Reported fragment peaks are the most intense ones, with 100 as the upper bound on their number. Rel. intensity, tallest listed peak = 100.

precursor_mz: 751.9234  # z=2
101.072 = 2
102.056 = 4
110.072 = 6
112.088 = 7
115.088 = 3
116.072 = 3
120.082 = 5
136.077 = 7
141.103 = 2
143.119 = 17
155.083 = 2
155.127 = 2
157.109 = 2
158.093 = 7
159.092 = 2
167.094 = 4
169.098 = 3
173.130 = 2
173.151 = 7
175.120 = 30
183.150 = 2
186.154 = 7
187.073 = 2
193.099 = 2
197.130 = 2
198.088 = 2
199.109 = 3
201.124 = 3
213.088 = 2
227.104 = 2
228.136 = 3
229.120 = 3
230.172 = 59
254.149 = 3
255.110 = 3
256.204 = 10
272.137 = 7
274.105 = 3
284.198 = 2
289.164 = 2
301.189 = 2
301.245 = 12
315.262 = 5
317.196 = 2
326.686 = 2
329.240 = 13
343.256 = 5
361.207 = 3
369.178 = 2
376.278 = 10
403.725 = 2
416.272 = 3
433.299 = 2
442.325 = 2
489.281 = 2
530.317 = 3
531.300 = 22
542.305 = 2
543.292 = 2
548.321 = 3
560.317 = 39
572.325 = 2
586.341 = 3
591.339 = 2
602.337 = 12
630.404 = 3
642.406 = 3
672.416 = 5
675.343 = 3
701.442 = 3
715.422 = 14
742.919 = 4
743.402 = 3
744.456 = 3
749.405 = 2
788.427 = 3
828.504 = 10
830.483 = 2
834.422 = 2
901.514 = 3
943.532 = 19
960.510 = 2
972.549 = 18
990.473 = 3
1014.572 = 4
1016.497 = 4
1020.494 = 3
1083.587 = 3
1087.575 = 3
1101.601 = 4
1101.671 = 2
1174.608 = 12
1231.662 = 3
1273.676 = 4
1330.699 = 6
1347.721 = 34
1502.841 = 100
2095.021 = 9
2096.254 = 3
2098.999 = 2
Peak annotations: {"175.120": "y1", "289.164": "y2", "489.281": "y4", "560.317": "y5", "675.343": "y6", "788.427": "y7", "901.514": "y8", "972.549": "y9", "1087.575": "y10", "1174.608": "y11", "329.240": "b1", "416.272": "b2", "531.300": "b3", "602.337": "b4", "715.422": "b5", "828.504": "b6", "943.532": "b7", "1014.572": "b8", "1101.601": "b9", "157.109": "y1-H2O", "158.093": "y1-NH3", "272.137": "y2-NH3", "542.305": "y5-H2O", "543.292": "y5-NH3", "1083.587": "b9-H2O", "301.245": "a1", "742.919": "p-H2O²⁺", "1502.841": "p", "274.105": "internal SDA", "112.088": "imm R-NH3", "230.172": "intact tag"}
Candidate peptides:
#1 [TMT6plex]-VSDALLDASLNR [0.99]
Chemical formula: C61[13C]4H112N17[15N]O22
Precursor error: +1.3 ppm
Bond coverage: 11 of 11
From protein: Alpha/beta hydrolase (H16_A1312, Q0KC19)
Location: 129-140
Precursor neutral mass: 1501.832 Da
Order not shown by the fragments: none

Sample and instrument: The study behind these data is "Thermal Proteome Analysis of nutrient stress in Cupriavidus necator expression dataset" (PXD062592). This one is from Cupriavidus necator H16. Recorded for this sample: strain: H16; material: cells. Proteins were subjected to digestion with trypsin. The data come from Q Exactive. Multiply charged fragments may be listed at their singly charged m/z, since the data were charge-deconvoluted.